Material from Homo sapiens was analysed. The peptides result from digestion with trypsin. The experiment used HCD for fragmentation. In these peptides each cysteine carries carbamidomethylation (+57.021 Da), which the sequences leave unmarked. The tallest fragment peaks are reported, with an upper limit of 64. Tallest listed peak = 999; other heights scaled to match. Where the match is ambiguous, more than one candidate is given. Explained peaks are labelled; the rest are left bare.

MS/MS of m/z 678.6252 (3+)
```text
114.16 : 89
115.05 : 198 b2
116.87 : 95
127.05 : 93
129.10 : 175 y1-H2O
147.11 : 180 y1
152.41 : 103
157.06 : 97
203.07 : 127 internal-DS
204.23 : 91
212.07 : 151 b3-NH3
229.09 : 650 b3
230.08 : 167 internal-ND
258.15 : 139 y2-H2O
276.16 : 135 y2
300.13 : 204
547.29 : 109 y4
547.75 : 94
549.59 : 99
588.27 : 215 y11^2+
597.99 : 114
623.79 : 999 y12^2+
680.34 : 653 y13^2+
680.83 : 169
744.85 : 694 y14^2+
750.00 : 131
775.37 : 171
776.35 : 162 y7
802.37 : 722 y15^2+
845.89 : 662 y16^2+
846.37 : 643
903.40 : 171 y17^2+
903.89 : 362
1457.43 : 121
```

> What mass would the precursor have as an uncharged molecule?
Multiplying (m/z − 1.00728) by 3 gives a neutral mass of 2032.854 Da.

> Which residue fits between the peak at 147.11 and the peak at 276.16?
Here the gap is 129.05, a match for glutamate (E) with its residue mass of 129.04.

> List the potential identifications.
GGNDSDELANGEVGGDRN(+0.98)EK (very likely, 95%); or GGNDSDELAN(+0.98)GEVGGDRNEK (long shot, 5%)
Same sequence; the site is what is uncertain.

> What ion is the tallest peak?
Peak m/z 623.79 -> y12^2+: the last 12 residues (ANGEVGGDRNEK), charge 2+.

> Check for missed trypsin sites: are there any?
1; cleavage was missed after R17.

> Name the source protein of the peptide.
Transport and Golgi organization protein 1 homolog (MIA3, Q5JRA6), residues 1427 to 1446.

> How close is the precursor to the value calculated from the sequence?
With a calculated m/z of 678.6263, the error comes to -1.6 ppm.